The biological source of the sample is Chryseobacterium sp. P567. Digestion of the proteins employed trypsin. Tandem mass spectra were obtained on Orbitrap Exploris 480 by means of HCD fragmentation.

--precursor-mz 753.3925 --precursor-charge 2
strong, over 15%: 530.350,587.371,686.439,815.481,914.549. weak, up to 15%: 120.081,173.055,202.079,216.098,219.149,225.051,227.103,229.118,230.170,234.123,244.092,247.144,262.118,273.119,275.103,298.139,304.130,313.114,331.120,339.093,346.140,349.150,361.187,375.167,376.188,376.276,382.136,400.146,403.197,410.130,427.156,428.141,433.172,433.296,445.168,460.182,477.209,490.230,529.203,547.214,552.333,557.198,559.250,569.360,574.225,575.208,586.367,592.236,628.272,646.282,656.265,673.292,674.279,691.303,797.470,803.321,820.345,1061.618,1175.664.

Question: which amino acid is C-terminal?
K, lysine.

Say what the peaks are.
120.081: F immonium, 173.055: b2, 216.098: a3, 219.149: FV-CO internal, 229.118: VE internal, 230.170: intact tag, 234.123: NF-CO internal, 244.092: b3, 247.144: FV internal, 262.118: NF internal, 273.119: ASN internal, 313.114: b4-H2O, 331.120: b4, 349.150: SNF internal, 361.187: NFV internal, 376.188: FVE internal, 376.276: y1, 427.156: b5-H2O, 428.141: b5-NH3, 433.296: y2, 445.168: b5, 490.230: NFVE internal, 530.350: y3, 569.360: y4-H2O, 574.225: b6-H2O, 575.208: b6-NH3, 587.371: y4, 592.236: b6, 673.292: b7-H2O, 674.279: b7-NH3, 686.439: y5, 691.303: b7, 797.470: y6-H2O, 803.321: b8-NH3, 815.481: y6, 820.345: b8, 914.549: y7, 1061.618: y8, 1175.664: y9

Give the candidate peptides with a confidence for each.
1. DGASNFVEVGPGK(tmt)	99%

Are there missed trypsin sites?
Zero missed sites.

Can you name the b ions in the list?
b2, b3, b4, b5, b6, b7 and b8.

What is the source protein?
Malonyl CoA-acyl carrier protein transacylase (AOB46_14740, A0A0N0ZTL9, Chryseobacterium indologenes), residues 260 to 272; number of other genes with the same peptide: 1.